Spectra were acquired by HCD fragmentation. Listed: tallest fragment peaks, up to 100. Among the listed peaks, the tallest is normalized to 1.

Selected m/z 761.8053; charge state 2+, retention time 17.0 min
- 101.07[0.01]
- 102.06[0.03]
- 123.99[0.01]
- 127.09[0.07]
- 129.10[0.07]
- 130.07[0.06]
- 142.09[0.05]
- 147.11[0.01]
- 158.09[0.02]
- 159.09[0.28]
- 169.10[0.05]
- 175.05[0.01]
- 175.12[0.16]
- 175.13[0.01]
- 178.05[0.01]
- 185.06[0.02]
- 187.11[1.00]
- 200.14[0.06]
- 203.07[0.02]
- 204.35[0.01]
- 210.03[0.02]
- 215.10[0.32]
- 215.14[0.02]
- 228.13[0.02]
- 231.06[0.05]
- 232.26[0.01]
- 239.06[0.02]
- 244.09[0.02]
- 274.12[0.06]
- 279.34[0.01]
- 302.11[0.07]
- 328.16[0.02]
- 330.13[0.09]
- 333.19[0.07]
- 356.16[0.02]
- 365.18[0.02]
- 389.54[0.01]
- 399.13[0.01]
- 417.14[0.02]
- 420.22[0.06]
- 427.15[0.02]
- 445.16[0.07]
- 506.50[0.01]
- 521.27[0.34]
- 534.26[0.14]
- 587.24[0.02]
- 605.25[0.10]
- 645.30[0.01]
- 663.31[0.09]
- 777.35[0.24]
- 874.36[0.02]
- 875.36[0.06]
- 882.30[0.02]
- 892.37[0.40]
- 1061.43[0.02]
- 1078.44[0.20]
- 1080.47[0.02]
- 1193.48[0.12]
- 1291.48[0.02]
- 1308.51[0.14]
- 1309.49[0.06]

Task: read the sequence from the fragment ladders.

The precursor ion (m/z 761.8053, charge 2+) has a neutral mass of 1521.596 Da.

y-ion ladder, read starting at the C-terminus, from H2O plus a proton (19.018):
y1 175.12: +156.10 = R
y3 333.19: +158.07 = possibly A + S, or G + T (order not shown)
y4 420.22: +87.03 = S
y5 534.26: +114.04 = N
y6 663.31: +129.05 = E
y7 777.35: +114.04 = N
y8 892.37: +115.02 = D
y9 1078.44: +186.07 = W
y10 1193.48: +115.04 = D
y11 1308.51: +115.03 = D
Taking the last y ion from MH+ leaves 214.09 = possibly D + V (order not shown)

From a start of one proton (1.007), the b ions read from the N-terminal end:
b2 215.10: +214.09 = possibly D + V (order not shown)
b3 330.13: +115.03 = D
b4 445.16: +115.03 = D

What the steps support is [214.09]DDWDNENS[158.07]R; they leave the rest open.

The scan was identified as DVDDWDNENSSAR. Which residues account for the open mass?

214.09: DV, 214.095 by calculation
158.07: SA, 158.069 by calculation
The whole peptide comes to 1521.597 Da, against 1521.596 measured.

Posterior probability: 99%
What each peak is: 187.11 is a2, 892.37 is y8, 215.10 is b2, 159.09 is imm W, 777.35 is y7, 1078.44 is y9, 175.12 is y1, 534.26 is y5, 1308.51 is y11, 1193.48 is y10, 330.13 is b3, 663.31 is y6, 333.19 is y3, 445.16 is b4, 302.11 is internal DW, 420.22 is y4, 274.12 is internal DW-CO, 875.36 is y8-NH3, 231.06 is internal DD, 102.06 is imm E, 417.14 is internal DDW, 874.36 is y8-H2O, 1291.48 is y11-NH3, 158.09 is y1-NH3, 427.15 is b4-H2O, 1061.43 is y9-NH3, 203.07 is internal DD-CO, 244.09 is internal NE, 645.30 is y6-H2O